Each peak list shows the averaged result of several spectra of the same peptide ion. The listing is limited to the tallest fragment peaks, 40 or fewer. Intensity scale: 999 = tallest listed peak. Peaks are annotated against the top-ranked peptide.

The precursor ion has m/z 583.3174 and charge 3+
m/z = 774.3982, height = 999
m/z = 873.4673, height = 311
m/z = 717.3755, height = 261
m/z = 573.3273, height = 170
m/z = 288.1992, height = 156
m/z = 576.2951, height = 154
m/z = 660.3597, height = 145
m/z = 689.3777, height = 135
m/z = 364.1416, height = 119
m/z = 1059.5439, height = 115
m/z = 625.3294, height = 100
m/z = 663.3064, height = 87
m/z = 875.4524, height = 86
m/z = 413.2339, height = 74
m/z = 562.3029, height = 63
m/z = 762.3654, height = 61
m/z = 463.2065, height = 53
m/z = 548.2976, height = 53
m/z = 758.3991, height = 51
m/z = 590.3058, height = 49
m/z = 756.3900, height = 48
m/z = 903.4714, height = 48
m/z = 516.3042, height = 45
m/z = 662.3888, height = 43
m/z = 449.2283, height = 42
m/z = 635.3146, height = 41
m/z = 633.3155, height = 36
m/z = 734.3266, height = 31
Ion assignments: 288.1992 is y2 | 364.1416 is int(AEY) | 413.2339 is b4 | 516.3042 is y4 | 548.2976 is a5 | 562.3029 is int(YIWV) | 573.3273 is y5 | 576.2951 is b5 | 660.3597 is y6 | 689.3777 is b6 | 717.3755 is y7 | 756.3900 is y8-H2O | 774.3982 is y8 | 873.4673 is y9 | 875.4524 is b7 | 1059.5439 is y10
Possible peptides:
- VIAEYIWVGGSGIDIR - very high, 99%
Chemical formula: C81H126N20O23; Share of listed intensity explained: 82%; Bonds covered: 10 of 15; From protein: Glutamine synthetase, chloroplastic (GLN2, P25462); Location: 70-85

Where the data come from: Species of origin: Zea mays. Fragmented by CID.